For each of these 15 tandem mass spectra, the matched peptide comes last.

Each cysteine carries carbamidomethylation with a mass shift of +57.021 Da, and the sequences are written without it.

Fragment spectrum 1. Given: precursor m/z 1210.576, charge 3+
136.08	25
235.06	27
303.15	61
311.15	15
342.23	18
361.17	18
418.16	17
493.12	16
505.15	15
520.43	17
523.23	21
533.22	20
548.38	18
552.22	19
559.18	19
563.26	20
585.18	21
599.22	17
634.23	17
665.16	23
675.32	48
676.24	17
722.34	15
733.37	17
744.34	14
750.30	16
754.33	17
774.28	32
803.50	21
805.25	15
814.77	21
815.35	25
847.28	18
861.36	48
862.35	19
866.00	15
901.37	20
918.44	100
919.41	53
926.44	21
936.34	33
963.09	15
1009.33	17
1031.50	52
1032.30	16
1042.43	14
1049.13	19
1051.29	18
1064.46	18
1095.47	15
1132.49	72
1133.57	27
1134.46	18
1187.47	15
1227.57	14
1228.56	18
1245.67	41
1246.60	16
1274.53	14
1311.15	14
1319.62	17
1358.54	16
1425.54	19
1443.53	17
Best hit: AYLGKDDM[Oxidation]VSNGYTNIFSNDYLTLGSVGISDQR - 99%
Matched intensity: 56%
Identified fragments: [(303.15, "y2+"), (418.16, "y3+"), (505.15, "y4+"), (675.32, "y6+"), (774.28, "y7+"), (861.36, "y8+"), (918.44, "y9+"), (1031.50, "y10+"), (1132.49, "y11+"), (1245.67, "y12+"), (936.34, "y17++"), (1311.15, "y24++"), (235.06, "b2+"), (533.22, "b5+"), (1009.33, "b9+"), (634.23, "b12++"), (901.37, "y9-NH3+"), (1227.57, "y12-H2O+"), (1228.56, "y12-NH3+"), (136.08, "imm. Y"), (676.24, "y6+ isotope"), (862.35, "y8+ isotope"), (919.41, "y9+ isotope"), (1032.30, "y10+ isotope"), (1133.57, "y11+ isotope"), (1246.60, "y12+ isotope")]

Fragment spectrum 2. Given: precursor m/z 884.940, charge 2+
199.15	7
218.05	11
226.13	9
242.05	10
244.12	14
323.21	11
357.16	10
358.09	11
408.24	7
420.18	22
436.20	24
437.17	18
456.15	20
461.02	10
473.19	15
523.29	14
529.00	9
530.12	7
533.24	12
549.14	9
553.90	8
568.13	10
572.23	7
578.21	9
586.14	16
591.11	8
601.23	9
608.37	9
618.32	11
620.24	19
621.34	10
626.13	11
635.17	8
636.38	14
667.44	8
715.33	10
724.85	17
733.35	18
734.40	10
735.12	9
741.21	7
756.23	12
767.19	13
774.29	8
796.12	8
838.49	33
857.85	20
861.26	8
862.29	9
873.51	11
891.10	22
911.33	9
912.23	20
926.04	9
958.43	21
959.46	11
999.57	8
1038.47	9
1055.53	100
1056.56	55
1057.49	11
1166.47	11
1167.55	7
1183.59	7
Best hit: IQDNDQPPQISISDAK - 99%
Matched intensity: 41%
Identified fragments: [(218.05, "y2+"), (420.18, "y4+"), (533.24, "y5+"), (620.24, "y6+"), (733.35, "y7+"), (861.26, "y8+"), (958.43, "y9+"), (1055.53, "y10+"), (1183.59, "y11+"), (242.05, "b2+"), (357.16, "b3+"), (586.14, "b5+"), (715.33, "y7-H2O+"), (1038.47, "y10-NH3+"), (568.13, "b5-H2O+"), (621.34, "y6+ isotope"), (734.40, "y7+ isotope"), (959.46, "y9+ isotope"), (1056.56, "y10+ isotope")]

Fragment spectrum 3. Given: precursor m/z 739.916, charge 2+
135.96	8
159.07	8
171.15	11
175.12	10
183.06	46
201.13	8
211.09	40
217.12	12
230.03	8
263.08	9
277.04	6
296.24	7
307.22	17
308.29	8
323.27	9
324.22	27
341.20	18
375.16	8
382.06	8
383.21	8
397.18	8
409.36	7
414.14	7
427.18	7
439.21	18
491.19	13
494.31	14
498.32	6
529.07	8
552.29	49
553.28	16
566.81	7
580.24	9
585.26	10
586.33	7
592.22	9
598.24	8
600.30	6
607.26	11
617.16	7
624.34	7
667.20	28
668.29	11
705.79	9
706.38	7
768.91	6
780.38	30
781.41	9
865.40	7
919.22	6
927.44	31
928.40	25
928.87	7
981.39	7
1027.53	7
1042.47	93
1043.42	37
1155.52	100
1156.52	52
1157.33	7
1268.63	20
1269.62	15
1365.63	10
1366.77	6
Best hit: IPILDFIDLYTR - 99%
Matched intensity: 63%
Identified fragments: [(175.12, "y1+"), (439.21, "y3+"), (667.20, "y5+"), (780.38, "y6+"), (927.44, "y7+"), (1042.47, "y8+"), (1155.52, "y9+"), (1268.63, "y10+"), (1365.63, "y11+"), (211.09, "b2+"), (324.22, "b3+"), (183.06, "a2+"), (296.24, "a3+"), (409.36, "a4+"), (552.29, "y4+ or b5+"), (135.96, "imm. Y"), (668.29, "y5+ isotope"), (781.41, "y6+ isotope"), (1043.42, "y8+ isotope"), (1156.52, "y9+ isotope"), (1269.62, "y10+ isotope"), (1366.77, "y11+ isotope")]

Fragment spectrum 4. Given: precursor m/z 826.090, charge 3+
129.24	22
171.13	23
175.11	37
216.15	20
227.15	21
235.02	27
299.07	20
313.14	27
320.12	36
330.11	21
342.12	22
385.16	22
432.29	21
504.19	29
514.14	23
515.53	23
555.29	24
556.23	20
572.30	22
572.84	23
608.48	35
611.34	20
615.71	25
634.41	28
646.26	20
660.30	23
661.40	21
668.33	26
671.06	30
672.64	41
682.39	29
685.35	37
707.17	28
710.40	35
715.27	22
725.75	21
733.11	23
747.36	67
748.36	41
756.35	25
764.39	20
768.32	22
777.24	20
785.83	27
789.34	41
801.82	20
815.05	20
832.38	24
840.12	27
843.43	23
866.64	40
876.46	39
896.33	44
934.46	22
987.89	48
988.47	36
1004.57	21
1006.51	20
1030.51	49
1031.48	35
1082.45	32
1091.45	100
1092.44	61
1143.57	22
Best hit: QALQLSDSLSQTISQESGVTVER - 90%
Matched intensity: 29%
Identified fragments: [(175.11, "y1+"), (504.19, "y4+"), (660.30, "y6+"), (747.36, "y7+"), (876.46, "y8+"), (1004.57, "y9+"), (1091.45, "y10+"), (1082.45, "y20++"), (313.14, "b3+"), (756.35, "b7+"), (843.43, "b8+"), (385.16, "y3-H2O+"), (748.36, "y7+ isotope"), (1092.44, "y10+ isotope")]

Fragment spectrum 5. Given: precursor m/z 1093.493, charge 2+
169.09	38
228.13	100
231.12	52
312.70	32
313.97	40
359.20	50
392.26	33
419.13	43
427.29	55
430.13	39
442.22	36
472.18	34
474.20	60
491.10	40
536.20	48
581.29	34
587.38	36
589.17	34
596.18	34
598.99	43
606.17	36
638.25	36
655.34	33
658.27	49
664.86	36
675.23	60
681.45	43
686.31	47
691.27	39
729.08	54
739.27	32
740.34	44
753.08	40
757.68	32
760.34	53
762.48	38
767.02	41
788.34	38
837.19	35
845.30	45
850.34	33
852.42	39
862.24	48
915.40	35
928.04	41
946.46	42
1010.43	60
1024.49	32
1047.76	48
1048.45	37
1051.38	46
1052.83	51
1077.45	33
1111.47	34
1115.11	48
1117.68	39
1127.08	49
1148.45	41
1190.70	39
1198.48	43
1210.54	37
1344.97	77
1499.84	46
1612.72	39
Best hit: LNMEYFNYTTGLTM[Oxidation]TNEK - 99%
Matched intensity: 14%
Identified fragments: [(491.10, "y4+"), (638.25, "y5+"), (739.27, "y6+"), (852.42, "y7+"), (1010.43, "y9+"), (1111.47, "y10+"), (228.13, "b2+"), (359.20, "b3+")]

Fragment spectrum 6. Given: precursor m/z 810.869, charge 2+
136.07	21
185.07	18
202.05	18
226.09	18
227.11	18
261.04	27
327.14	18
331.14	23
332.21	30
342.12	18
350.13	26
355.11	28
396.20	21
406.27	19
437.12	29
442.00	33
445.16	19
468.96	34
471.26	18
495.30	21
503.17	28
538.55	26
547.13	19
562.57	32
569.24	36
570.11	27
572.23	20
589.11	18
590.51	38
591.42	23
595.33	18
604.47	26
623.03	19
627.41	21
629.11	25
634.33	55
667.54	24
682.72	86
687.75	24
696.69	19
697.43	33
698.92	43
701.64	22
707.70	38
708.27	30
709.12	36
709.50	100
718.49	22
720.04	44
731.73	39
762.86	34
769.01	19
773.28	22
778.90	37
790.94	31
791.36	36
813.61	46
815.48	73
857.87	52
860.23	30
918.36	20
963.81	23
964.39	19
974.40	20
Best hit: GNSNFQIYSDYANK - 90%
Matched intensity: 11%
Identified fragments: [(261.04, "y2+"), (332.21, "y3+"), (495.30, "y4+"), (697.43, "y6+"), (860.23, "y7+"), (355.11, "b4-H2O+"), (503.17, "b5-NH3+"), (136.07, "imm. Y")]

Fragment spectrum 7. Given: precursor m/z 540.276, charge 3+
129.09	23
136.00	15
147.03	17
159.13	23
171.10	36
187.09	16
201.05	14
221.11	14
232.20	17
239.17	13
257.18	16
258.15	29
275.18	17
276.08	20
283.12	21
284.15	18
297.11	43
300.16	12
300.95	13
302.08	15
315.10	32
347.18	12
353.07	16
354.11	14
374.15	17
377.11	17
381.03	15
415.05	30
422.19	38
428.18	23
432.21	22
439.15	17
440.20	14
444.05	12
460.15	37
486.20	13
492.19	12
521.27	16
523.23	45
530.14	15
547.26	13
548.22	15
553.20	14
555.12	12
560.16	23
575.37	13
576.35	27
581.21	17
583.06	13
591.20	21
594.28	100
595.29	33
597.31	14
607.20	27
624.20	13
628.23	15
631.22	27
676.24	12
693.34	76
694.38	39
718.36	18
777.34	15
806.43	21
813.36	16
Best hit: EGQYFSTIVATFQK - 99%
Matched intensity: 42%
Identified fragments: [(147.03, "y1+"), (275.18, "y2+"), (422.19, "y3+"), (523.23, "y4+"), (594.28, "y5+"), (693.34, "y6+"), (806.43, "y7+"), (187.09, "b2+"), (315.10, "b3+"), (813.36, "b7+"), (129.09, "y1-H2O+"), (297.11, "b3-H2O+"), (460.15, "b4-H2O+"), (607.20, "b5-H2O+"), (136.00, "imm. Y"), (595.29, "y5+ isotope"), (694.38, "y6+ isotope")]

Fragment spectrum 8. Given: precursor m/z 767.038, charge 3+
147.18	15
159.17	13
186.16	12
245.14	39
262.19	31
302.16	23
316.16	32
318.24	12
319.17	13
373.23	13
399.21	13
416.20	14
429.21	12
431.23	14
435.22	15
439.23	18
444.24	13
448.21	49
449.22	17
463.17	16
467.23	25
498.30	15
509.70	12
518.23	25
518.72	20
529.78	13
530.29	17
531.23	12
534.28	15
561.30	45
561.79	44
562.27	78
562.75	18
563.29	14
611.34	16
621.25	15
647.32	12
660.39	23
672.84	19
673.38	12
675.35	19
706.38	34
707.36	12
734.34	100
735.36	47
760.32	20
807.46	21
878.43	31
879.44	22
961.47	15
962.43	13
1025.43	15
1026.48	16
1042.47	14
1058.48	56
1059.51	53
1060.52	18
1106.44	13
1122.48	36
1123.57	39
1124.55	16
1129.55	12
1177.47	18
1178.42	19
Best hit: ANSGHPGLPM[Oxidation]GAAPM[Oxidation]AFVLWDK - 99%
Matched intensity: 53%
Identified fragments: [(147.18, "y1+"), (262.19, "y2+"), (448.21, "y3+"), (561.30, "y4+"), (660.39, "y5+"), (807.46, "y6+"), (878.43, "y7+"), (1025.43, "y8+"), (1122.48, "y9+"), (562.27, "y9++"), (186.16, "b2+"), (467.23, "b5+"), (621.25, "b7+"), (734.34, "b8+"), (416.20, "b9++"), (518.23, "b11++"), (1106.44, "b12+"), (1177.47, "b13+"), (431.23, "y3-NH3+"), (961.47, "b10-NH3+"), (245.14, "a3+"), (439.23, "a5+"), (706.38, "a8+"), (302.16, "a4+ or b7-H2O++"), (159.17, "imm. W"), (735.36, "b8+ isotope"), (879.44, "y7+ isotope")]

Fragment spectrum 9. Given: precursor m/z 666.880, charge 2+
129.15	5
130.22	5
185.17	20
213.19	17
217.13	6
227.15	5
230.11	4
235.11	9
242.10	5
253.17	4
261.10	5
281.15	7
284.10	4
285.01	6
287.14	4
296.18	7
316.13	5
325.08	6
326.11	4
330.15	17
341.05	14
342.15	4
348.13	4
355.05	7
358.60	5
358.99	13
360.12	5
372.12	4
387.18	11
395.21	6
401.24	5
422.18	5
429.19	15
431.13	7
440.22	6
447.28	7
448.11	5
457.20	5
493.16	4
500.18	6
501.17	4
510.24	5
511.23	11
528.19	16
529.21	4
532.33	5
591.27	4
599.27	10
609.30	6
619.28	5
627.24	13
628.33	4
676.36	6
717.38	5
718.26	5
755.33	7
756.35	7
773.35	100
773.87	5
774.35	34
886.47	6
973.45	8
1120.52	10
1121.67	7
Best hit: LVFSLPGSTNAVK - 99%
Matched intensity: 43%
Identified fragments: [(431.13, "y4+"), (619.28, "y6+"), (676.36, "y7+"), (773.35, "y8+"), (387.18, "y8++"), (886.47, "y9+"), (973.45, "y10+"), (1120.52, "y11+"), (213.19, "b2+"), (360.12, "b3+"), (447.28, "b4+"), (755.33, "y8-H2O+"), (429.19, "b4-H2O+"), (185.17, "a2+"), (330.15, "y7-H2O++ or y7-NH3++"), (1121.67, "y11+ isotope")]

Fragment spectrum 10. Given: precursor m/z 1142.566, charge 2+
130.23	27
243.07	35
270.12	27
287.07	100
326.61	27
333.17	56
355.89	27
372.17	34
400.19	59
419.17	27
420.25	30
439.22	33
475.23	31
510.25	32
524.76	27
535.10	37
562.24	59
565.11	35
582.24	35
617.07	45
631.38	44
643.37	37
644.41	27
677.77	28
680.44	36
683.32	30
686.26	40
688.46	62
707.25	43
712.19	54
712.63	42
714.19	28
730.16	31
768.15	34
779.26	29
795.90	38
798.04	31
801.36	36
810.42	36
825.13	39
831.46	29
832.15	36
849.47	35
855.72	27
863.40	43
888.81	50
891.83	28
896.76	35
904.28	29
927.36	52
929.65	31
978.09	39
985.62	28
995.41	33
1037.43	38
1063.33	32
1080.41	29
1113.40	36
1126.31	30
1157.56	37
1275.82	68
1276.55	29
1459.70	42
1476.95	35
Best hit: ASQIKPDNSWYYNSLGEALK - 90%
Matched intensity: 13%
Identified fragments: [(831.46, "y8+"), (1157.56, "y10+"), (287.07, "b3+"), (400.19, "b4+"), (130.23, "y1-NH3+"), (270.12, "b3-NH3+"), (510.25, "b5-H2O+")]

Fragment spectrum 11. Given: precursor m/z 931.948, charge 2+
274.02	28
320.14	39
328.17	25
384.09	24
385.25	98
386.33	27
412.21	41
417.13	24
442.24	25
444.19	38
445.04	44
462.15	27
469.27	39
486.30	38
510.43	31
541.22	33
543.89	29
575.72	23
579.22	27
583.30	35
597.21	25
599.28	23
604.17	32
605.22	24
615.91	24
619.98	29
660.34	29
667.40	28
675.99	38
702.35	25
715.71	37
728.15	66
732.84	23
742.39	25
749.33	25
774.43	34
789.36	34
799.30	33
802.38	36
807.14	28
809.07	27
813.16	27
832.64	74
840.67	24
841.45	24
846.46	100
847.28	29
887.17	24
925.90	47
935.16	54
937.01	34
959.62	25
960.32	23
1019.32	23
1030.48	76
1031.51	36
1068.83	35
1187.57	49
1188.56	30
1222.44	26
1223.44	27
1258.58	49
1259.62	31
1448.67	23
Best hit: [Gln->pyro-Glu]-QGYLCANNISCITPIR - 99%
Matched intensity: 28%
Identified fragments: [(385.25, "y3+"), (486.30, "y4+"), (599.28, "y5+"), (846.46, "y7+"), (959.62, "y8+"), (1187.57, "y10+"), (1258.58, "y11+"), (445.04, "b4+"), (605.22, "b5+"), (742.39, "y6-NH3+"), (417.13, "a4+"), (386.33, "y3+ isotope"), (847.28, "y7+ isotope"), (1188.56, "y10+ isotope"), (1259.62, "y11+ isotope")]

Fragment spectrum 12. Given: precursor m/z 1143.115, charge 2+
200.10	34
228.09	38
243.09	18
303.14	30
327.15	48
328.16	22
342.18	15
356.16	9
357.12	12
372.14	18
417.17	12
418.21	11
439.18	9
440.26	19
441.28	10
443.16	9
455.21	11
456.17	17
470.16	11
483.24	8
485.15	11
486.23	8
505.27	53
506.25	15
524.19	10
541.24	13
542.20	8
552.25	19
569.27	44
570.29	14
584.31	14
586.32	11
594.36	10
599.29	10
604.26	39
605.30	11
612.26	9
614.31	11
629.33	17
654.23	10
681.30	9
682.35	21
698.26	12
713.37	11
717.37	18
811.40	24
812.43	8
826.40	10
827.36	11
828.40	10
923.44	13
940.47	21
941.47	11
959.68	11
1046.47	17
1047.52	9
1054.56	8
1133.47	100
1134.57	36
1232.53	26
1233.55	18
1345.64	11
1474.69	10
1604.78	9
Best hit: NIVLELEELVSSNQIVSDGVK - 99%
Matched intensity: 63%
Identified fragments: [(303.14, "y3+"), (418.21, "y4+"), (505.27, "y5+"), (604.26, "y6+"), (717.37, "y7+"), (1046.47, "y10+"), (524.19, "y10++"), (1133.47, "y11+"), (1232.53, "y12+"), (1345.64, "y13+"), (1474.69, "y14+"), (228.09, "b2+"), (327.15, "b3+"), (440.26, "b4+"), (569.27, "b5+"), (682.35, "b6+"), (811.40, "b7+"), (940.47, "b8+"), (586.32, "y6-H2O+"), (827.36, "y8-H2O+"), (552.25, "b5-NH3+"), (923.44, "b8-NH3+"), (200.10, "a2+"), (541.24, "a5+"), (506.25, "y5+ isotope"), (570.29, "b5+ isotope"), (605.30, "y6+ isotope"), (812.43, "b7+ isotope"), (1047.52, "y10+ isotope"), (1233.55, "y12+ isotope")]

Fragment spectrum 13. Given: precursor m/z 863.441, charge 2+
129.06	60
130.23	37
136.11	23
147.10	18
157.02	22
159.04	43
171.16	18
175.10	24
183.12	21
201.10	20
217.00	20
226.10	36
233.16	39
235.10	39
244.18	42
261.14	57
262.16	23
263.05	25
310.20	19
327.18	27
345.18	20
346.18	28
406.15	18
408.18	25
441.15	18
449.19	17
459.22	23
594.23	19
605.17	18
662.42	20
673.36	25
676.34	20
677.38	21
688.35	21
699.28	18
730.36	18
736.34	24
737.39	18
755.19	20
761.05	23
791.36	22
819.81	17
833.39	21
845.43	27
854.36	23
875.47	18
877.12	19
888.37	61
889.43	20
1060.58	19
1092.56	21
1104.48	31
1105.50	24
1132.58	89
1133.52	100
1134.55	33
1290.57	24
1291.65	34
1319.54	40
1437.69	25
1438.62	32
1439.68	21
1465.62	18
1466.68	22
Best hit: LFFGDRPVAEWFNK - 99%
Matched intensity: 27%
Identified fragments: [(147.10, "y1+"), (594.23, "y4+"), (736.34, "b6+"), (833.39, "b7+"), (1132.58, "b10+"), (129.06, "y1-H2O+"), (875.47, "y7-H2O+"), (233.16, "a2+"), (1437.69, "a12+"), (261.14, "y2+ or b2+"), (408.18, "y3+ or b3+"), (1465.62, "y12+ or b12+"), (854.36, "precursor-H2O++"), (159.04, "imm. W")]

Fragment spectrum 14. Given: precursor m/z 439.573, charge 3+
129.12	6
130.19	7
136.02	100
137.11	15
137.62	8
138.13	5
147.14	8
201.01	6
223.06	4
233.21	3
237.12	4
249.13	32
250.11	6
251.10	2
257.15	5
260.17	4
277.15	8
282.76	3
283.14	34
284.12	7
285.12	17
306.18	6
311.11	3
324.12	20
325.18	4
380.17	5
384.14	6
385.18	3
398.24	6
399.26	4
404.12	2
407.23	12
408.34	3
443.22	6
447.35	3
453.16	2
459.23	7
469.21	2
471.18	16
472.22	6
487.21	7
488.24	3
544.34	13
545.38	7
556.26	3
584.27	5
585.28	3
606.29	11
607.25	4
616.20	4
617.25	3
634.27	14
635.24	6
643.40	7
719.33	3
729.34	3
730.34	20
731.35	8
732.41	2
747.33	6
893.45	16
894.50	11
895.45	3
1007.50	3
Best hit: FYIYSVHFIK - 99%
Matched intensity: 43%
Identified fragments: [(147.14, "y1+"), (260.17, "y2+"), (407.23, "y3+"), (544.34, "y4+"), (643.40, "y5+"), (730.34, "y6+"), (893.45, "y7+"), (311.11, "b2+"), (129.12, "y1-H2O+"), (283.14, "a2+"), (136.02, "imm. Y"), (408.34, "y3+ isotope"), (731.35, "y6+ isotope"), (894.50, "y7+ isotope")]

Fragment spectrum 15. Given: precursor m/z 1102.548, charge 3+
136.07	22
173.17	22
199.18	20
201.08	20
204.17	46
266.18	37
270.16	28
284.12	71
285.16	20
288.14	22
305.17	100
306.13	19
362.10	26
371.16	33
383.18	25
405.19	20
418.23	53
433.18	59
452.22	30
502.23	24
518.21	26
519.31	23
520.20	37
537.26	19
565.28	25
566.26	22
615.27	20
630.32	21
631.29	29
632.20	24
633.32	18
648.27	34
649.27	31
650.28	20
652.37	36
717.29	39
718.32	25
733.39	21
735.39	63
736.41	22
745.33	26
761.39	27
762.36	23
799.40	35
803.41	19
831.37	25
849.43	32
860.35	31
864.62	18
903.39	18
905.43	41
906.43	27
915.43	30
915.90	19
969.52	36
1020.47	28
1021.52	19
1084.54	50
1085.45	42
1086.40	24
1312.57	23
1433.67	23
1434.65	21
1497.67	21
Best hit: VTTVSPTYASQIQTPAYGENLDGLM[Oxidation]SFITGK - 90%
Matched intensity: 41%
Identified fragments: [(204.17, "y2+"), (305.17, "y3+"), (418.23, "y4+"), (565.28, "y5+"), (652.37, "y6+"), (799.40, "y7+"), (969.52, "y9+"), (1084.54, "y10+"), (1497.67, "y14+"), (915.43, "y17++"), (201.08, "b2+"), (849.43, "b8+"), (905.43, "b17++"), (288.14, "y3-NH3+"), (1020.47, "y19-H2O++"), (284.12, "b3-H2O+"), (383.18, "b4-H2O+"), (173.17, "a2+"), (831.37, "y15++ or b8-H2O+"), (136.07, "imm. Y"), (1085.45, "y10+ isotope")]

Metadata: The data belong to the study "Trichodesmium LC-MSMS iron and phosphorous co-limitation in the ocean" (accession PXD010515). The sample was prepared from Trichodesmium erythraeum IMS101. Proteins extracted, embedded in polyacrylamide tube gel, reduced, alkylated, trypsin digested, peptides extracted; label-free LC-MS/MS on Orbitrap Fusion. Experimental condition: strain: IMS101. The proteins had been digested by trypsin. Instrument: Orbitrap Fusion. Low-resolution MS/MS; allow 0.5 m/z on fragment masses.